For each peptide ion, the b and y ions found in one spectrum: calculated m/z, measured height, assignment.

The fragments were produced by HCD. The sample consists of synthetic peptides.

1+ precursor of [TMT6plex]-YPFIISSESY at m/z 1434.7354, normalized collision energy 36
182.081	1	y1
269.113	2	y2
393.234	100	b1
490.286	22	b2
637.355	87	b3
750.439	57	b4
863.523	19	b5
950.555	9	b6
1037.587	3	b7
1042.509	1	y9
1166.630	3	b8
1253.661	1	b9

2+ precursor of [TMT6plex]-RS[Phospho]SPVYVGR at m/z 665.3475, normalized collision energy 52
175.119	100	y1
232.140	31	y2
331.209	16	y3
369.181	2	b4 2+
386.271	30	b1
389.216	2	y7 2+
418.715	2	b5 2+
494.272	12	y4
593.341	4	y5
690.393	14	y6
777.425	9	y7

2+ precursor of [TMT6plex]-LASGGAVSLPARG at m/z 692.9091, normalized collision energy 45
232.140	9	y2
303.178	3	y3
343.254	87	b1
400.230	53	y4
414.291	38	b2
513.314	15	y5
558.345	17	b4
600.346	11	y6
615.366	58	b5
686.403	100	b6
699.415	6	y7
770.452	6	y8
785.472	39	b7
827.473	8	y9
872.504	36	b8
884.495	12	y10
971.527	19	y11
1042.564	24	y12

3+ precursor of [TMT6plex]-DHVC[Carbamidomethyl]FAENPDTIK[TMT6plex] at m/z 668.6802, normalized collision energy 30
241.632	3	b2 2+
291.166	11	b3 2+
345.197	26	b1
371.181	97	b4 2+
376.276	100	y1
401.747	38	y5 2+
444.715	61	b5 2+
458.769	3	y6 2+
480.234	50	b6 2+
482.256	40	b2
489.360	36	y2
544.755	40	b7 2+
581.324	44	b3
590.407	59	y3
601.777	22	b8 2+
705.434	27	y4
707.817	2	b10 2+
741.355	18	b4
802.487	70	y5
888.424	11	b5
916.530	12	y6
959.461	11	b6
1045.573	4	y7
1088.503	13	b7
1116.610	2	y8
1202.546	13	b8

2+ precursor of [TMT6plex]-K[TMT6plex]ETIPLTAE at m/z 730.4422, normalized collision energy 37
148.060	16	y1
219.098	12	y2
320.145	7	y3
433.229	1	y4
465.805	100	b4 2+
514.331	40	b5 2+
530.282	9	y5
570.873	38	b6 2+
587.428	8	b1
621.397	12	b7 2+
656.916	2	b8 2+
716.471	11	b2
817.518	26	b3
930.602	19	b4
1027.655	1	b5
1140.739	3	b6

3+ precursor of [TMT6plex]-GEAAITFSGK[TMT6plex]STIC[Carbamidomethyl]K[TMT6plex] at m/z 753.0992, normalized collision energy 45
287.192	23	b1
376.276	31	y1
416.234	62	b2
487.271	68	b3
536.306	34	y2
558.308	100	b4
597.868	1	y6 2+
626.378	2	y7 2+
649.390	13	y3
669.894	3	y8 2+
671.393	38	b5
710.914	4	b10 2+
743.429	2	y9 2+
750.438	13	y4
754.430	17	b11 2+
772.440	26	b6
793.952	2	y10 2+
804.953	2	b12 2+
837.470	20	y5
850.495	1	y11 2+
919.509	6	b7
921.532	2	y13 2+
1006.541	7	b8
1063.562	4	b9
1251.750	2	y7
1338.781	2	y8
1485.850	1	y9
1586.898	1	y10

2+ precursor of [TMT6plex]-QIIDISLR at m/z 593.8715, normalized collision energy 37
175.119	36	y1
288.203	3	y2
358.229	30	b1
375.235	4	y3
471.313	25	b2
488.319	87	y4
584.397	15	b3
603.346	7	y5
699.424	100	b4
716.430	13	y6
812.508	18	b5
829.514	20	y7
899.540	22	b6

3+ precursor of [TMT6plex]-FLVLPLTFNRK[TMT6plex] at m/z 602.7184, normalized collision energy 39
266.692	4	y2 2+
323.714	5	y3 2+
376.276	33	y1
377.239	53	b1
397.248	7	y4 2+
447.772	6	y5 2+
490.323	54	b2
504.314	2	y6 2+
552.840	59	y7 2+
589.391	98	b3
609.382	42	y8 2+
646.420	3	y3
658.916	29	y9 2+
702.475	100	b4
715.458	45	y10 2+
793.488	5	y4
799.528	2	b5
894.536	6	y5
912.612	8	b6
1007.620	4	y6
1013.660	3	b7
1104.673	40	y7
1160.728	2	b8
1217.757	10	y8
1316.825	3	y9

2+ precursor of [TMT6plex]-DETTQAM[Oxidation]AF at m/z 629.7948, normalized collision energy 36
166.086	32	y1
237.123	13	y2
345.197	10	b1
474.240	22	b2
575.287	60	b3
676.335	57	b4
804.394	100	b5
875.431	97	b6
1022.466	6	b7

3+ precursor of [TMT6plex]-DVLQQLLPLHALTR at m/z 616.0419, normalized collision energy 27
175.119	2	y1
276.167	1	y2
299.177	8	y5 2+
389.251	2	y3
404.245	51	y7 2+
444.266	6	b2
460.288	6	y4
460.787	13	y8 2+
517.329	2	y9 2+
557.350	16	b3
581.359	2	y10 2+
597.347	10	y5
685.408	13	b4
693.919	3	b10 2+
710.431	4	y6
729.438	2	b11 2+
807.484	100	y7
813.467	34	b5
836.503	1	b13 2+
920.568	12	y8
926.551	18	b6
1033.652	4	y9
1039.635	11	b7
1161.710	1	y10

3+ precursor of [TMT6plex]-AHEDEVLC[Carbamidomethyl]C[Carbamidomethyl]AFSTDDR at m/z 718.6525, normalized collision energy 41
175.119	37	y1
219.637	8	b2 2+
284.158	10	b3 2+
290.146	44	y2
301.207	12	b1
341.672	91	b4 2+
405.173	5	y3
406.193	100	b5 2+
438.266	25	b2
455.727	25	b6 2+
506.221	4	y4
512.269	3	b7 2+
567.309	10	b3
593.253	15	y5
682.336	34	b4
740.321	19	y6
811.358	63	y7
910.447	21	b6
971.389	14	y8
1023.531	5	b7
1131.419	15	y9
1244.503	7	y10

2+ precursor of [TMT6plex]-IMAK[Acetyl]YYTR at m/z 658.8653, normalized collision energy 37
175.119	100	y1
276.167	16	y2
343.254	73	b1
358.222	9	b4 2+
439.230	9	y3
474.295	35	b2
545.332	24	b3
602.293	10	y4
715.437	59	b4
772.399	5	y5
843.436	10	y6
878.501	20	b5
974.476	19	y7
1041.564	2	b6

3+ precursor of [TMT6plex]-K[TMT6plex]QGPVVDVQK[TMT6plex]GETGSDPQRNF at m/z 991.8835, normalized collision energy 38
436.230	2	y3
484.818	2	b5 2+
534.352	1	b6 2+
587.428	10	b1
591.866	11	b7 2+
661.342	100	y5
705.429	1	b9 2+
715.487	5	b2
772.508	4	b3
782.899	1	y12 2+
884.058	4	b10 2+
896.463	9	y14 2+
912.569	2	b11 2+
920.422	1	y8
968.629	2	b5
977.090	5	b12 2+
1021.470	2	y9
1027.614	2	b13 2+
1056.125	1	b14 2+
1067.698	2	b6
1130.082	1	y19 2+
1157.155	33	b16 2+
1182.725	11	b7
1207.534	3	y11
1281.793	2	b8